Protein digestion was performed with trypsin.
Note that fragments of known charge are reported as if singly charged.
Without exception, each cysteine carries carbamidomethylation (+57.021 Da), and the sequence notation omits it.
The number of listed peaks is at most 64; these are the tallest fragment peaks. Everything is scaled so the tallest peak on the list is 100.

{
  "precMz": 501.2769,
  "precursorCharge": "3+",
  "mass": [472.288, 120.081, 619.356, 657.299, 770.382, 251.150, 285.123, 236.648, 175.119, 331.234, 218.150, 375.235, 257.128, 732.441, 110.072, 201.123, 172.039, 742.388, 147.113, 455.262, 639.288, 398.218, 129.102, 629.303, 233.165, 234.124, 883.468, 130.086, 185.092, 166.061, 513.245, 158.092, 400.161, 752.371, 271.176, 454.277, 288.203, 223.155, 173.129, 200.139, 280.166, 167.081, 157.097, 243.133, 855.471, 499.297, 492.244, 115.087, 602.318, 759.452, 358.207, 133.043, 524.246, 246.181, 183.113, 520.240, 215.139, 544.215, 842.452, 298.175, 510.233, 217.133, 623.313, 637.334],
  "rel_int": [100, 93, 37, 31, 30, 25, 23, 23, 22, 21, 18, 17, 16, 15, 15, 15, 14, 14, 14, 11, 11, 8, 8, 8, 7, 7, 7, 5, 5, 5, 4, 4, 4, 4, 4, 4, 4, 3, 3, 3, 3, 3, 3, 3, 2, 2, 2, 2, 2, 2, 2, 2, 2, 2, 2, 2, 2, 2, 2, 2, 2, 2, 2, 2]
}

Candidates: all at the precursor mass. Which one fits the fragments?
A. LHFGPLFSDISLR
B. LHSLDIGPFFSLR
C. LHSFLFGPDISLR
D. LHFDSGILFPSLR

Candidate D.

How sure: 99%
Assignments:
* 175.12 = y(1)
* 288.20 = y(2)
* 375.24 = y(3)
* 472.29 = y(4)
* 236.65 = y(4)++
* 619.36 = y(5)
* 732.44 = y(6)
* 251.15 = b(2)
* 398.22 = b(3)
* 513.25 = b(4)
* 257.13 = b(4)++
* 657.30 = b(6)
* 770.38 = b(7)
* 883.47 = b(8)
* 158.09 = y(1)-NH3
* 271.18 = y(2)-NH3
* 358.21 = y(3)-NH3
* 454.28 = y(4)-H2O
* 455.26 = y(4)-NH3
* 639.29 = b(6)-H2O
* 752.37 = b(7)-H2O
* 223.16 = a(2)
* 629.30 = a(6)
* 742.39 = a(7)
* 855.47 = a(8)
* 157.10 = internal-PS-CO
* 167.08 = internal-PS-H2O
* 173.13 = internal-SL-CO
* 183.11 = internal-SL-H2O
* 185.09 = internal-PS
* 201.12 = internal-SL
* 280.17 = internal-PSL-H2O
* 298.18 = internal-PSL
* 400.16 = internal-HFD
* 110.07 = imm. H
* 120.08 = imm. F